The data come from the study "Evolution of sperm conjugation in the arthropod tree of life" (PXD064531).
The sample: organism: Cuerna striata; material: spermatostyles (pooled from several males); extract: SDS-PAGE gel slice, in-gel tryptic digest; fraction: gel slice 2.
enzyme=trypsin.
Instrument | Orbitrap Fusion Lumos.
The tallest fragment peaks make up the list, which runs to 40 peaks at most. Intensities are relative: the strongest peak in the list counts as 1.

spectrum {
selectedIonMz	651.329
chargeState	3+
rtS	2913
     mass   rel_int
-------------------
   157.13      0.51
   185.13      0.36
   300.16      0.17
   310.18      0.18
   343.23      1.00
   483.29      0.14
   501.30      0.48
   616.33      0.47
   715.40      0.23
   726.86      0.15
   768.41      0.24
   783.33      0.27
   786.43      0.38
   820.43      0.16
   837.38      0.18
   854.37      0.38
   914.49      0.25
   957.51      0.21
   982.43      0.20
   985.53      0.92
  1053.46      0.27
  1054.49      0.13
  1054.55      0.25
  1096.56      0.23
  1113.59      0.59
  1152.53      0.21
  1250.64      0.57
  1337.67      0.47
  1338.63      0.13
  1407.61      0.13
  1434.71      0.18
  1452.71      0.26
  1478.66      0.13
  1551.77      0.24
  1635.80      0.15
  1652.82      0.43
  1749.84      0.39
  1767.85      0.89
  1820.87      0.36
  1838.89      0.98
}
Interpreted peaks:
- 343.23: y3 +PVK
- 501.30: y5 +GT
- 616.33: y6 +D
- 715.40: y7 +V
- 786.43: y8 +A
- 914.49: y9 +Q
- 985.53: y10 +A
- 1113.59: y11 +Q
- 1250.64: y12 +H
- 1337.67: y13 +S
- 1452.71: y14 +D
- 726.86: y14²⁺
- 1551.77: y15 +V
- 1652.82: y16 +T
- 1767.85: y17 +D
- 1838.89: y18 +A
- 185.13: b2 +IA
- 300.16: b3 +D
- 483.29: y5-H2O
- 1096.56: y11-NH3
- 1434.71: y14-H2O
- 1635.80: y16-NH3
- 1749.84: y17-H2O
- 1820.87: y18-H2O
- 157.13: a2
Candidate peptides:
1. IADTVDSHQAQAVDGTPVK (very strong, 99%)
Modifications: none | Matched intensity: 78% | Bond coverage: 15 of 18 | Residues whose order the peaks leave open: G15-T16, P17-K19